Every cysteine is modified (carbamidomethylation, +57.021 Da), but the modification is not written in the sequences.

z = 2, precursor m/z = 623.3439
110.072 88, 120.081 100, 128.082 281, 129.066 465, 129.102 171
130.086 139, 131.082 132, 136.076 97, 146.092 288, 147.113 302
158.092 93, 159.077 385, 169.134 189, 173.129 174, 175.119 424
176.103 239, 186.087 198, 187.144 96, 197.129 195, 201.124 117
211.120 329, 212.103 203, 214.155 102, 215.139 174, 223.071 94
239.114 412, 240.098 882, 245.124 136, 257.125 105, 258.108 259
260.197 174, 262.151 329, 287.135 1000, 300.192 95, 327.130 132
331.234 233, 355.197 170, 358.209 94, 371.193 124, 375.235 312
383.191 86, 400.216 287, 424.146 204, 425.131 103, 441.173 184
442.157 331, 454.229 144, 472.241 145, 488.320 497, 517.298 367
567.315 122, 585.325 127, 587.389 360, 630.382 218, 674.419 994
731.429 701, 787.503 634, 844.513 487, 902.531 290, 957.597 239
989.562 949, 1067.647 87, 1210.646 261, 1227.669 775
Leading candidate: QQSDLSVLLSR
Assignment confidence: 99%
Mods: none
Chemical formula: C52H92N16O19
Mass error: +0.6 ppm
Explained intensity: 40%
Measured neutral mass: 1244.673 Da
Order not fixed by the main ion series: none
Ion assignments:
y1 +R 175.119
y2 +S 262.151
y3 +L 375.235
y4 +L 488.320
y5 +V 587.389
y6 +S 674.419
y7 +L 787.503
y8 +D 902.531
y9 +S 989.562
b2 +QQ 257.125
y1-NH3 158.092
y2-NH3 245.124
y3-NH3 358.209
b2-H2O 239.114
b2-NH3 240.098
b3-NH3 327.130
b4-H2O 441.173
b4-NH3 442.157
internal-LSV 300.192

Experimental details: Species in the dataset: Spodoptera frugiperda and Trichoplusia ni. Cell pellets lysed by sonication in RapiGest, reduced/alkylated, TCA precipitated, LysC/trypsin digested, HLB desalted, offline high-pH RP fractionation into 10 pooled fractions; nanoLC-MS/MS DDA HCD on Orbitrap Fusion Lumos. Conditions of this sample: strain: Sf21; material: cells; extract: tryptic peptides, high pH reversed-phase prefractionated; method: MaxQuant Andromeda peak list, HCD FTMS. Proteins were cut into peptides with trypsin. Where isotope peaks gave a fragment's charge, it was converted to its singly charged m/z.